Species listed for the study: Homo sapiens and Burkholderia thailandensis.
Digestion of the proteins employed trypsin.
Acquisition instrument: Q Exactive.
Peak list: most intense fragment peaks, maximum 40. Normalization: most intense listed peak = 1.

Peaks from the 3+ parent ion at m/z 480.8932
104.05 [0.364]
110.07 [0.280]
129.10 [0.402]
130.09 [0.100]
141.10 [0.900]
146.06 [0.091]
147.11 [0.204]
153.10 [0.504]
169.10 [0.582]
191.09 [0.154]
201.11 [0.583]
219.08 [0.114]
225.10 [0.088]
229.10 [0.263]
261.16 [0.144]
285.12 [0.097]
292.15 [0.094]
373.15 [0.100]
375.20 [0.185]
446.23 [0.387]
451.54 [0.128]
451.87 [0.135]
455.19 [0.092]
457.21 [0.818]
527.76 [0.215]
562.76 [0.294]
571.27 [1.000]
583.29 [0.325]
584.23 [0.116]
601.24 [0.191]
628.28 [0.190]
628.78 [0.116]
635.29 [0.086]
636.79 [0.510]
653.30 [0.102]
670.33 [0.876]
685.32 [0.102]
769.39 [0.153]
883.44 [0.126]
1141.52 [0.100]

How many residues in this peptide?
Peptide length = 14 residues.

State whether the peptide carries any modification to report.
Modifications to report: none.

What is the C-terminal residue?
K, lysine.

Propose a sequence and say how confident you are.
APMSGNNVSHANNK
P(correct): 0.99

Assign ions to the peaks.
104.05	imm(M)
110.07	imm(H)
129.10	y1-H2O
130.09	y1-NH3
141.10	a2
147.11	y1
169.10	b2
191.09	int MS-CO
201.11	int PM-CO
219.08	int MS
225.10	int SH
229.10	int PM
261.16	y2
292.15	y5^2
373.15	int SGNN
375.20	y3
446.23	y4
457.21	y13^3
527.76	y10^2
562.76	y11-NH3^2
571.27	y11^2
583.29	y5
601.24	int PMSGNN
628.28	y12-NH3^2
636.79	y12^2
653.30	y6-NH3
670.33	y6
685.32	y13^2
769.39	y7
883.44	y8